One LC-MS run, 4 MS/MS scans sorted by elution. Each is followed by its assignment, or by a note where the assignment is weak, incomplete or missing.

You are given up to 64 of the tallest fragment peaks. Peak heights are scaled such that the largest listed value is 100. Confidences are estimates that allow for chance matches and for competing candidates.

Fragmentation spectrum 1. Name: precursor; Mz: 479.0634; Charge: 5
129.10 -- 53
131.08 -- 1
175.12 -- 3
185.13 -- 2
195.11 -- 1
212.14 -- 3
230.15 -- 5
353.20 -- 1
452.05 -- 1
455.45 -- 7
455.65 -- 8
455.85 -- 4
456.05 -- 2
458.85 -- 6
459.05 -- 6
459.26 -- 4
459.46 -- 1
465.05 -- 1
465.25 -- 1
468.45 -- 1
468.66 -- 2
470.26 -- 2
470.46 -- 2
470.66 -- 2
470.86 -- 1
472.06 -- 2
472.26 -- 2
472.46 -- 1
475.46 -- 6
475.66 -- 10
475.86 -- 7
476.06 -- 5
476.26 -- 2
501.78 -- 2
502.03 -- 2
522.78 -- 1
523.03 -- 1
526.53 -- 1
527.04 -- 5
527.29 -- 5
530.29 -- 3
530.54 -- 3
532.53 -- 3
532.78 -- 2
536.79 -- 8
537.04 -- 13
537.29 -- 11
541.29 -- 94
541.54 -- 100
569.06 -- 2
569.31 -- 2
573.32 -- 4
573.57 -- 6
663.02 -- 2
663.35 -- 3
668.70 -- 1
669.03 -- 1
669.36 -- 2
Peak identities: 175.12 [y1 +R], 353.20 [y5²⁺], 668.70 [y16³⁺], 458.85 [y19⁵⁺ +KGT], 230.15 [b2 +TK], 527.29 [y8-H2O²⁺], 212.14 [b2-H2O], 475.46 [prec-H2O⁵⁺], 475.66 [prec-NH3⁵⁺], 459.05 [y19⁵⁺+i], 459.26 [y19⁵⁺+2i], 459.46 [y19⁵⁺+3i], 475.86 [prec-NH3⁵⁺+i], 476.06 [prec-NH3⁵⁺+2i], 476.26 [prec-NH3⁵⁺+3i], 669.03 [y16³⁺+i]
Possible peptides:
1) TKGTSSFGKRRNKTHTLC(cam)RR (confidence 0.60)
Observed mass: 2390.281 Da

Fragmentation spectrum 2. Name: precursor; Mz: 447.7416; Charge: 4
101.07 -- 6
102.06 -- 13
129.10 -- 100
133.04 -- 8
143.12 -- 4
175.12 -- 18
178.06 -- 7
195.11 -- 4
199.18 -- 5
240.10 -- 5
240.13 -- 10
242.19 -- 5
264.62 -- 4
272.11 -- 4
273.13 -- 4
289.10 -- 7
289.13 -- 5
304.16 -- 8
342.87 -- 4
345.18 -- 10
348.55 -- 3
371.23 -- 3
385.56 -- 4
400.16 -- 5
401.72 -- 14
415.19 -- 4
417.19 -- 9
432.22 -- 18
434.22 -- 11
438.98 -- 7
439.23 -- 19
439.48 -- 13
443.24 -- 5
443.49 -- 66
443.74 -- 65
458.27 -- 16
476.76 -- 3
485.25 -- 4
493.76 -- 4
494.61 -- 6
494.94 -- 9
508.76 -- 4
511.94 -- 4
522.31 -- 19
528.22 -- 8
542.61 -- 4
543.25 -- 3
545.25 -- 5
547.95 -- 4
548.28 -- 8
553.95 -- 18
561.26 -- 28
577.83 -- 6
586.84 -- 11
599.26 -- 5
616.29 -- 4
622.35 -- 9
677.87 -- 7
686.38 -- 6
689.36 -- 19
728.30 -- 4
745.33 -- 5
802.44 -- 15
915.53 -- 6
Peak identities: 175.12 [y1 +R], 304.16 [y2 +E], 432.22 [y3 +Q], 561.26 [y4 +E], 689.36 [y5 +K], 345.18 [y5²⁺], 802.44 [y6 +L], 401.72 [y6²⁺], 915.53 [y7 +I], 458.27 [y7²⁺], 522.31 [y8²⁺ +K], 348.55 [y8³⁺], 586.84 [y9²⁺ +E], 622.35 [y10²⁺ +A], 686.38 [y11²⁺ +Q], 553.95 [y13³⁺ +C(cam)Q], 289.13 [b2 +KC(cam)], 417.19 [b3 +Q], 545.25 [b4 +Q], 273.13 [b4²⁺], 616.29 [b5 +A], 745.33 [b6 +E], 493.76 [b8²⁺ +KI], 415.19 [y3-NH3], 543.25 [y4-H2O], 577.83 [y9-H2O²⁺], 677.87 [y11-NH3²⁺], 272.11 [b2-NH3], 400.16 [b3-NH3], 528.22 [b4-NH3], 264.62 [b4-NH3²⁺], 599.26 [b5-NH3], 728.30 [b6-NH3], 485.25 [b8-NH3²⁺], 443.24 [prec-H2O⁴⁺], 443.49 [prec-NH3⁴⁺], 242.19 [KI internal], 289.10 [C(cam)Q internal], 371.23 [EKI internal], 101.07 [immonium Q], 102.06 [immonium E], 133.04 [immonium C(cam)], 443.74 [prec-NH3⁴⁺+i]
Possible peptides:
1) KC(cam)QQAEKILKEQER (confidence 0.99)
PTMs: carbamidomethylation on C2
Error: +0.7 ppm
Taxon: Homo sapiens
Observed mass: 1786.937 Da

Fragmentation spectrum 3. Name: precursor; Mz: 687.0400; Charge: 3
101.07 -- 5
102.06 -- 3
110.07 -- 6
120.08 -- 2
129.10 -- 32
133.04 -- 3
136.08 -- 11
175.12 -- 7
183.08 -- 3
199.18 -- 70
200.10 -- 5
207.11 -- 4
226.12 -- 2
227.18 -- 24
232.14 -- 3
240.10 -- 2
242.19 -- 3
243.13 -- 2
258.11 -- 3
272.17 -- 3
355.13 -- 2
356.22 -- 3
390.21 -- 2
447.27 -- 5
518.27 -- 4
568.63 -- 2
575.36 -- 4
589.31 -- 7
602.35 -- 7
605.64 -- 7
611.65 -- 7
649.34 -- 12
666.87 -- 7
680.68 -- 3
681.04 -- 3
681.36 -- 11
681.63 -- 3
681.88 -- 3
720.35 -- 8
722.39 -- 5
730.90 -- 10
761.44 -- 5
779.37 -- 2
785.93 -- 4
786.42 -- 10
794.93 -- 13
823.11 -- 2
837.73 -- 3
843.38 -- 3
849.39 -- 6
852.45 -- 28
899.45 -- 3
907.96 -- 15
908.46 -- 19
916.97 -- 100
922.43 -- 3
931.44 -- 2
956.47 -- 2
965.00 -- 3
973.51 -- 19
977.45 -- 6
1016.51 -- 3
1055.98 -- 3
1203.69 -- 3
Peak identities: 175.12 [y1 +R], 232.14 [y2 +G], 447.27 [y4 +SK], 575.36 [y5 +K], 761.44 [y6 +W], 1203.69 [y10], 602.35 [y10²⁺], 666.87 [y11²⁺ +E], 730.90 [y12²⁺ +Q], 794.93 [y13²⁺ +Q], 852.45 [y14²⁺ +D], 568.63 [y14³⁺], 916.97 [y15²⁺ +E], 611.65 [y15³⁺], 973.51 [y16²⁺ +I], 649.34 [y16³⁺], 227.18 [b2 +II], 356.22 [b3 +E], 722.39 [y12-NH3²⁺], 785.93 [y13-H2O²⁺], 786.42 [y13-NH3²⁺], 907.96 [y15-H2O²⁺], 908.46 [y15-NH3²⁺], 965.00 [y16-NH3²⁺], 199.18 [a2], 681.36 [prec-NH3³⁺], 240.10 [QE-H2O internal], 243.13 [IE internal], 258.11 [QE internal], 101.07 [immonium Q], 102.06 [immonium E]
Possible peptides:
1) IIEDQQESLNKWKSKGR (confidence 0.99)
PTMs: none
Error: +6.0 ppm
Taxon: Homo sapiens
Observed mass: 2058.098 Da

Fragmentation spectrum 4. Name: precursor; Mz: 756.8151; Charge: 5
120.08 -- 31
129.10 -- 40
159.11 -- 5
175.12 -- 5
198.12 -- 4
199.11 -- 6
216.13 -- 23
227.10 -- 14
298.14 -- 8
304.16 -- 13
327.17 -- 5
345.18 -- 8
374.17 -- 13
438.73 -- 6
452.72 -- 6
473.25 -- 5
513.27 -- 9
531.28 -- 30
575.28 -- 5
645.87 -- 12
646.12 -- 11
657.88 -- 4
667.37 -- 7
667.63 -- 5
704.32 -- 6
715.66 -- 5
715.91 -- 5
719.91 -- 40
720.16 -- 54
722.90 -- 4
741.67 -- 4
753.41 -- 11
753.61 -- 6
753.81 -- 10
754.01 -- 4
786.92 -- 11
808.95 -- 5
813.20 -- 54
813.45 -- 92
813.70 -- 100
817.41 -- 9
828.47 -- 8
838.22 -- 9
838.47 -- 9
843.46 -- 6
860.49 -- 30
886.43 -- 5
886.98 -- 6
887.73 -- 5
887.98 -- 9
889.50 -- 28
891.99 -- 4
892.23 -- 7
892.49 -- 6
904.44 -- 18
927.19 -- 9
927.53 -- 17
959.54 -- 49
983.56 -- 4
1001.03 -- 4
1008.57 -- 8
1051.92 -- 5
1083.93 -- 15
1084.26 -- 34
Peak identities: 175.12 [y1 +R], 304.16 [y2 +E], 575.28 [y5 +AAE], 704.32 [y6 +E], 817.41 [y7 +L], 473.25 [y8²⁺ +K], 657.88 [y11²⁺ +IQK], 786.92 [y13²⁺ +EE], 843.46 [y14²⁺ +L], 886.98 [y15²⁺ +S], 1001.03 [y17²⁺ +DL], 889.50 [y23³⁺], 927.19 [y24³⁺ +L], 959.54 [y25³⁺ +P], 1008.57 [y26³⁺ +F], 1083.93 [y28³⁺ +PE], 216.13 [b2 +SK], 345.18 [b3 +E], 531.28 [b5 +SV], 904.44 [b8 +PEF], 452.72 [b8²⁺], 198.12 [b2-H2O], 199.11 [b2-NH3], 327.17 [b3-H2O], 513.27 [b5-H2O], 886.43 [b8-H2O], 753.41 [prec-NH3⁵⁺], 374.17 [PEF internal], 120.08 [immonium F], 753.61 [prec-NH3⁵⁺+i], 753.81 [prec-NH3⁵⁺+2i], 754.01 [prec-NH3⁵⁺+3i], 927.53 [y24³⁺+i], 1084.26 [y28³⁺+i]
Possible peptides:
1) SKESVPEFPLSPPKKKDLSLEEIQKKLEAAEER (confidence 0.99)
PTMs: none
Error: +0.9 ppm
Taxon: Homo sapiens
Observed mass: 3779.039 Da

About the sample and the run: The biological material was derived from Homo sapiens. Experimental condition: strain: K562; material: cytoplasmic fraction; extract: total protein; method: nanoLC-MS/MS Q Exactive Plus, data-dependent; fraction: unfractionated. Proteolytic enzyme: trypsin. Ion dissociation was performed by HCD.